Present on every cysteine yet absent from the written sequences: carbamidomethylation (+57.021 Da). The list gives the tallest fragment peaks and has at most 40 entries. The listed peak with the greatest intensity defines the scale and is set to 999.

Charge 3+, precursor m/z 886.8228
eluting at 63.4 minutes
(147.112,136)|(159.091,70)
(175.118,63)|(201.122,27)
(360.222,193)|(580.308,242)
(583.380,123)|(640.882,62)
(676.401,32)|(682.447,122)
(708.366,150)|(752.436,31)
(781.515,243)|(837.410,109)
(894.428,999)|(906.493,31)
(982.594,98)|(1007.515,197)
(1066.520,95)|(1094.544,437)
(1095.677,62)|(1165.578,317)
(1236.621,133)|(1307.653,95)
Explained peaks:
  147.112 y1 +K
  360.222 y3 +NV
  580.308 y5 +GY
  708.366 y6 +Q
  837.410 y7 +E
  894.428 y8 +G
  1007.515 y9 +L
  1094.544 y10 +S
  1165.578 y11 +A
  1236.621 y12 +A
  1307.653 y13 +A
  583.380 b5
  682.447 b6 +V
  781.515 b7 +V
  982.594 b10 +GSG
  1095.677 b11 +L
  640.882 b14^2 +AGG
  676.401 b15^2 +A
  201.122 int SL
Likeliest peptide: KLDIIVVGSGLAGGAAAASLGEQGYNVK (confidence 99%)
Modifications: none
Chemical formula: C117H196N32O38
Monoisotopic mass: 2657.4388 Da
Error: +2.9 ppm
Share of listed intensity explained: 93%
Bonds covered: 17 of 27
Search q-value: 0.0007
Stretches of unproven order: K1-I5, G8-G10, A12-G14, G24-Y25, N26-V27

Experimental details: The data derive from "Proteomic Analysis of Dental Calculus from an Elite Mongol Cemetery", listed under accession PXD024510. Recorded for this sample: organism: Homo sapiens; material: dental calculus (archaeological); extract: SP3 protein extraction, trypsin digest. The digest was prepared with trypsin. Instrument for these spectra: Q Exactive.